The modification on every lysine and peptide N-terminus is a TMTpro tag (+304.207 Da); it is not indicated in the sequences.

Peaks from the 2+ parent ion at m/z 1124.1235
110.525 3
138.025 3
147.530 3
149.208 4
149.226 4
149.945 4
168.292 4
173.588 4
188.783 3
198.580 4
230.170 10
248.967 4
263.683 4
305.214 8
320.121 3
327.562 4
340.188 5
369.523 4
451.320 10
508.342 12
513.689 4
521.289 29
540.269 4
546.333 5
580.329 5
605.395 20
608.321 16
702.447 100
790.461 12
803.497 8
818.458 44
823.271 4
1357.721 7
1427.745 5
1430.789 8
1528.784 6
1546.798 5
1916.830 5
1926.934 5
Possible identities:
1. TDSPLPLEEASTPPGK: 99%
Modified residues: only the fixed ones
Theoretical neutral mass: 2246.2291 Da
Error: +1.5 ppm
Bond coverage: 9 of 15
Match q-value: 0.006
Source protein: Transmembrane protein 115 (Tmem115, Q9WUH1)
Assignments:
m/z 305.214: intact tag
m/z 340.188: int PLE
m/z 451.320: y1
m/z 508.342: y2
m/z 521.289: b2
m/z 540.269: int PLEEA
m/z 580.329: a3
m/z 605.395: y3
m/z 608.321: b3
m/z 702.447: y4
m/z 790.461: a5
m/z 803.497: y5
m/z 818.458: b5
m/z 1357.721: b10

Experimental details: The sample under study is from Mus musculus. Conditions of this sample: strain: C57BL/6J; genotype: wild type; mixed in run: ages 6, 15, 24 and 30 months. The proteins were cleaved with trypsin. Tandem mass spectra were obtained on Orbitrap Fusion Lumos.